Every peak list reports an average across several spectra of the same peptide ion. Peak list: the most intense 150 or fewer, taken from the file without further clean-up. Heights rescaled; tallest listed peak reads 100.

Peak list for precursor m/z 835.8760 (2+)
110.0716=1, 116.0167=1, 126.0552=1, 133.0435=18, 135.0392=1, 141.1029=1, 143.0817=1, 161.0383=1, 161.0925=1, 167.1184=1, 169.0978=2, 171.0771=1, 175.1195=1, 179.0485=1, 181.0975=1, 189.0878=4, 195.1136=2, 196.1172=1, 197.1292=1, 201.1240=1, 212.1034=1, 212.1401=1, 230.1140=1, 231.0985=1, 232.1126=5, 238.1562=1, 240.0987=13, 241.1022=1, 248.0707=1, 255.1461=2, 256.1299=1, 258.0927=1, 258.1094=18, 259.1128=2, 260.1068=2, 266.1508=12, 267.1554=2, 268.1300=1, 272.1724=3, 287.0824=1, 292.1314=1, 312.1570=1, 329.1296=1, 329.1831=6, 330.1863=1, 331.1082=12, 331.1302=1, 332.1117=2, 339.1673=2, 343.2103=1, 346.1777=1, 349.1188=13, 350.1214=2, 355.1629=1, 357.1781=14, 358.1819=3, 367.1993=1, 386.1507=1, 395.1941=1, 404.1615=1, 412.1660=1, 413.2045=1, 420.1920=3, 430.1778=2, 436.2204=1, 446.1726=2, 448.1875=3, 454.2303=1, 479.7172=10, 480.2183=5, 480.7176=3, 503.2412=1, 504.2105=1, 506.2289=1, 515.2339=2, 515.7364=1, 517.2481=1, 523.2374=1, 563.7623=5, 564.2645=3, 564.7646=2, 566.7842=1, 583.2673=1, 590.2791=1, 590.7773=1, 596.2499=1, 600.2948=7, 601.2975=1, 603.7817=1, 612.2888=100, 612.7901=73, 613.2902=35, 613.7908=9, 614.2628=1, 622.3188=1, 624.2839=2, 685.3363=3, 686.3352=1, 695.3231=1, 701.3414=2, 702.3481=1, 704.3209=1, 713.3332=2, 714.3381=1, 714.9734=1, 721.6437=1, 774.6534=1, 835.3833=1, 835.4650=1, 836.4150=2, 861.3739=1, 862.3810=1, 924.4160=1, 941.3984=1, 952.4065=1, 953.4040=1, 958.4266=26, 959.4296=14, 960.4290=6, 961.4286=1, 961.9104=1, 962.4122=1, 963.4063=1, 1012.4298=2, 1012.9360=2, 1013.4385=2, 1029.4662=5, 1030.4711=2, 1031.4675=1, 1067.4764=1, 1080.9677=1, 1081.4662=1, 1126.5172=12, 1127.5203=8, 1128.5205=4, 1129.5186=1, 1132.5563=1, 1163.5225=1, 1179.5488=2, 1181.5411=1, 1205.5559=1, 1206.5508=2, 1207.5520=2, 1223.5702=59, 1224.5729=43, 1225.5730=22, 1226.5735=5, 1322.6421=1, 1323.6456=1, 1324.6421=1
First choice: TSC(cam)VPPAPC(cam)TPC(cam)APR (confidence 99%)
Mods: carbamidomethylation on C3, carbamidomethylation on C9 and carbamidomethylation on C12 | Molecular formula: C68H111N21O22S3 | Backbone bonds with an ion: 13 of 14 | Residues the ladder does not order: T1-S2
Peak labels:
- 133.0435: C(cam) immonium
- 141.1029: int(PA-CO)
- 161.0925: a2
- 167.1184: int(PP-CO)
- 169.0978: int(PA)
- 171.0771: b2-H2O
- 175.1195: y1
- 189.0878: b2
- 195.1136: int(PP)
- 196.1172: int(PP) isotope
- 197.1292: int(VP)
- 232.1126: int(C(cam)V-CO)
- 248.0707: int(SC(cam))
- 255.1461: y2-NH3
- 258.0927: int(PC(cam))
- 260.1068: int(C(cam)V)
- 266.1508: int(PPA)
- 267.1554: int(PPA) isotope
- 272.1724: y2
- 329.1296: int(APC(cam))
- 331.1082: b3-H2O
- 332.1117: b3-H2O isotope
- 343.2103: y3
- 349.1188: b3
- 350.1214: b3 isotope
- 420.1920: a4
- 430.1778: b4-H2O
- 448.1875: b4
- 479.7172: y8++
- 480.2183: y8++ isotope
- 480.7176: y8++ 2nd isotope
- 503.2412: y4
- 506.2289: y9-H2O++
- 515.2339: y9++
- 515.7364: y9++ isotope
- 523.2374: int(PPAPC(cam))
- 563.7623: y10++
- 564.2645: y10++ isotope
- 564.7646: y10++ 2nd isotope
- 583.2673: y5-NH3
- 600.2948: y5
- 601.2975: y5 isotope
- 603.7817: y11-NH3++
- 612.2888: y11++
- 612.7901: y11++ isotope
- 613.2902: y11++ 2nd isotope
- 613.7908: y11++ 3rd isotope
- 624.2839: b6-H2O
- 685.3363: a7
- 686.3352: a7 isotope
- 695.3231: b7-H2O
- 701.3414: y6
- 702.3481: y6 isotope
- 713.3332: b7
- 714.3381: b7 isotope
- 861.3739: y7
- 862.3810: y7 isotope
- 941.3984: y8-NH3
- 952.4065: b9-H2O
- 953.4040: b9-H2O isotope
- 958.4266: y8
- 959.4296: y8 isotope
- 960.4290: y8 2nd isotope
- 961.4286: y8 3rd isotope
- 1012.4298: y9-NH3
- 1013.4385: y9-NH3 isotope
- 1029.4662: y9
- 1030.4711: y9 isotope
- 1031.4675: y9 2nd isotope
- 1126.5172: y10
- 1127.5203: y10 isotope
- 1128.5205: y10 2nd isotope
- 1129.5186: y10 3rd isotope
- 1205.5559: y11-H2O
- 1206.5508: y11-NH3
- 1207.5520: y11-NH3 isotope
- 1223.5702: y11
- 1224.5729: y11 isotope
- 1225.5730: y11 2nd isotope
- 1226.5735: y11 3rd isotope
- 1322.6421: y12
- 1323.6456: y12 isotope
- 1324.6421: y12 2nd isotope

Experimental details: Derived from Homo sapiens. Peptide fragmentation: HCD.